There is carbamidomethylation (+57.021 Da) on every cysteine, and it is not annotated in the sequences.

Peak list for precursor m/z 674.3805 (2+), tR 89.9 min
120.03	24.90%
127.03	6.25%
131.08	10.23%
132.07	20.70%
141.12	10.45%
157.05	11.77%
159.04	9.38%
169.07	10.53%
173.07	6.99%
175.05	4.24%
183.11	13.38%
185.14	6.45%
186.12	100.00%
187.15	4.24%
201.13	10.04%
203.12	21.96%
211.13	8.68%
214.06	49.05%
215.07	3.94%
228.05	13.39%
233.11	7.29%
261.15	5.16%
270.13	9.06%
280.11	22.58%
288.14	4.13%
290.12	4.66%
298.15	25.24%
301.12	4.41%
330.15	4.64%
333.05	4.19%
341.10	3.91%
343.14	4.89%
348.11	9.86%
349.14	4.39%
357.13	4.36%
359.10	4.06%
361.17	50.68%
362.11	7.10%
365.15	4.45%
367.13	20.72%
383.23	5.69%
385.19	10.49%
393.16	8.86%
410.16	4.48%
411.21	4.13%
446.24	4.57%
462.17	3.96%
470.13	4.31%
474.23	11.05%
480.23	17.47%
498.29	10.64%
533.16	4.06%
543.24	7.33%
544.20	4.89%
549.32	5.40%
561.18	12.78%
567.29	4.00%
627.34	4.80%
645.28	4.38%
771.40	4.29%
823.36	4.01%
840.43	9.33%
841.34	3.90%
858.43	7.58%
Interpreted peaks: 186.12 -> a2, 361.17 -> b3, 214.06 -> b2, 120.03 -> immonium F, 203.12 -> y2, 132.07 -> y1, 561.18 -> b5, 474.23 -> b4, 840.43 -> b8-H2O, 858.43 -> b8, 543.24 -> b5-H2O, 362.11 -> b3 13C, 185.14 -> y2-H2O, 343.14 -> b3-H2O, 290.12 -> y3, 446.24 -> a4, 771.40 -> b7, 359.10 -> y4-H2O
Putative IDs:
#1 NVFISPLSISSAL	about even
#2 NVFISPLSLSSAL	about even
The sequence fits with Ile and with Leu.

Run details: The protease used was trypsin. Which fragmentation method? HCD. Fragment masses are of low resolution, good to about 0.5 m/z.